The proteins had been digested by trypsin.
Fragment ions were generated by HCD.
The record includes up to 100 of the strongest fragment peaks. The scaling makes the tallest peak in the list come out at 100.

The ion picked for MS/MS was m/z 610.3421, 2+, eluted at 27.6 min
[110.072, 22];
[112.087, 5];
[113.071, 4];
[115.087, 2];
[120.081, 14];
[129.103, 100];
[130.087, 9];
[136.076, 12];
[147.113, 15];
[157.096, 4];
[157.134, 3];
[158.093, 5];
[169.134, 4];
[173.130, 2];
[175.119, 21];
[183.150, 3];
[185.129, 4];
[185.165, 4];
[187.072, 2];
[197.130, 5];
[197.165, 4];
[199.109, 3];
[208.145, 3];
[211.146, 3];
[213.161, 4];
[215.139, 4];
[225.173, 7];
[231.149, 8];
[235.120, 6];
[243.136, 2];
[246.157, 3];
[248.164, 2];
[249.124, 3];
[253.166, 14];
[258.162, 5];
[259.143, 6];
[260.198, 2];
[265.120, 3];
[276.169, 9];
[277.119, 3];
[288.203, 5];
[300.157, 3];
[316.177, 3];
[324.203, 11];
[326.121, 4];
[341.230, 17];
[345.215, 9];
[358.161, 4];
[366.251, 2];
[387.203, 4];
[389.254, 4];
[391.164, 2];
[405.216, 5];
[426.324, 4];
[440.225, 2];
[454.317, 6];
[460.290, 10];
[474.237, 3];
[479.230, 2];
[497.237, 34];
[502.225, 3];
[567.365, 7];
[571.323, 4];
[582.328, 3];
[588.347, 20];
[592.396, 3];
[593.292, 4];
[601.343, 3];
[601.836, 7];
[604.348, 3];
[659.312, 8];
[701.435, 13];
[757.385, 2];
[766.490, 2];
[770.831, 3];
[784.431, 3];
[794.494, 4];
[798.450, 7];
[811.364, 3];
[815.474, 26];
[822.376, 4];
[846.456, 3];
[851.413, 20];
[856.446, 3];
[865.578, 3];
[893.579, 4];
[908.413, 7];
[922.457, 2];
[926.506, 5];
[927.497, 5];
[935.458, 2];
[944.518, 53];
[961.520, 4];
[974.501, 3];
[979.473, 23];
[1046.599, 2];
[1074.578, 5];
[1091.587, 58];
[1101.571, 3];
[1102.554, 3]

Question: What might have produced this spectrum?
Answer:
- KFENLQALTR - 99%

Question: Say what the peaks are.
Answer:
y1 +R 175.12
y3 +LT 389.25
y4 +A 460.29
y5 +Q 588.35
y6 +L 701.44
y7 +N 815.47
y9 +FE 1091.59
b2 +KF 276.17
b3 +E 405.22
b8 944.52
y1-NH3 158.09
y5-NH3 571.32
y7-NH3 798.45
y9-NH3 1074.58
b2-H2O 258.16
b2-NH3 259.14
b3-H2O 387.20
b4-NH3 502.23
b8-H2O 926.51
b8-NH3 927.50
precursor-H2O^2 601.34
precursor-NH3^2 601.84
int. FEN 391.16
imm(R-NH3) 112.09
imm(F) 120.08

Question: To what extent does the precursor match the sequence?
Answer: -2.0 ppm, based on a calculated m/z of 610.3433.

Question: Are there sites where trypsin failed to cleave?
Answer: 1 skipped, after K1.

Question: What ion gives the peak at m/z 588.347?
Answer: m/z: 588.347 | Ion: y5 | Description: the last 5 residues (QALTR), charge 1+

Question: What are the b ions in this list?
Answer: b2, b3 and b8.